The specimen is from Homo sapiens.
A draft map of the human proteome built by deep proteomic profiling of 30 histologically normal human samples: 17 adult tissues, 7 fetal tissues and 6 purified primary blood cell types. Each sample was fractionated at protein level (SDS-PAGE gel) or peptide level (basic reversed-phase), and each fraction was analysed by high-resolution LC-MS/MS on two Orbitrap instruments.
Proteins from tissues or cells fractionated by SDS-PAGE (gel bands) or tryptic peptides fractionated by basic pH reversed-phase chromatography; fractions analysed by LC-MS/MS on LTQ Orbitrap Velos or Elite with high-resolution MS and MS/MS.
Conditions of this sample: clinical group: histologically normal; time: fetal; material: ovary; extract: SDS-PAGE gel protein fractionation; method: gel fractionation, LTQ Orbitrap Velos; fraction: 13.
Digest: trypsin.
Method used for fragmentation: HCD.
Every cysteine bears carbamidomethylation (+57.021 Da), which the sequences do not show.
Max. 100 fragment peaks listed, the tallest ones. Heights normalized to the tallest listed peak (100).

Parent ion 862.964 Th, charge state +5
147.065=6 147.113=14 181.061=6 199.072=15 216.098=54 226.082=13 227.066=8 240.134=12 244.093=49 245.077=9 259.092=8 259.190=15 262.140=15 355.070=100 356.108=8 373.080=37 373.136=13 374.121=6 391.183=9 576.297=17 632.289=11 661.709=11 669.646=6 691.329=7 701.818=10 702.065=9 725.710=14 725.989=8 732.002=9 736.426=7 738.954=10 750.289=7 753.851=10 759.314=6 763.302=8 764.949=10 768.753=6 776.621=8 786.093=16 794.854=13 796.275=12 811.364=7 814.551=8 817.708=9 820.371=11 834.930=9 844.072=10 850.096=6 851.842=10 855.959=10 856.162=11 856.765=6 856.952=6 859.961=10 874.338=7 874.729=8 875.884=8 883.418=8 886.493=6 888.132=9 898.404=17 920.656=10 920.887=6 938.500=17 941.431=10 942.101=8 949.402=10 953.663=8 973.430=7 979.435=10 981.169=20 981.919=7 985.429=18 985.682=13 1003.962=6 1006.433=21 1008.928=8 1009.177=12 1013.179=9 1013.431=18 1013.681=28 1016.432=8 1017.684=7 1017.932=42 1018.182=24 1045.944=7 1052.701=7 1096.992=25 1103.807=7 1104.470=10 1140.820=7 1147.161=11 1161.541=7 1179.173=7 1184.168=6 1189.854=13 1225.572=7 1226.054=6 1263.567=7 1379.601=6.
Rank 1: NEEEDQKEDEEDQNEEKGEAGKEDKDEKGEEDGKEDK, probability 0.99
Modifications: none; Formula: C169H264N48O84; Calculated monoisotopic mass: 4309.7862 Da; Share of listed intensity explained: 29%; Backbone bonds with an ion: 19 of 36; Protein match: High mobility group nucleosome-binding domain-containing protein 5 (HMGN5, P82970); Protein's organism: Homo sapiens; Stretches of unproven order: N1-E2, E4-E8, D9-E11, D12-Q13, N14-E15, E16-K17, G18-E19, A20-K22, K25-D26, E27-K28, G29-E30, G33-K34
Matched peaks: 147.113 (y1), 216.098 (a2), 226.082 (b2-18), 227.066 (b2-17), 244.093 (b2), 262.140 (y2), 356.108 (b3-17), 373.136 (b3), 374.121 (internal EED), 391.183 (y3), 576.297 (y5), 632.289 (y11^2), 669.646 (y18^3), 691.329 (y6), 753.851 (y13^2), 811.364 (y14^2), 820.371 (y7), 875.884 (y15^2), 898.404 (y24^3), 979.435 (y26^3), 1003.962 (y18^2), 1006.433 (y9), 1096.992 (y20^2), 1103.807 (y29^3), 1225.572 (y22^2), 1263.567 (y11)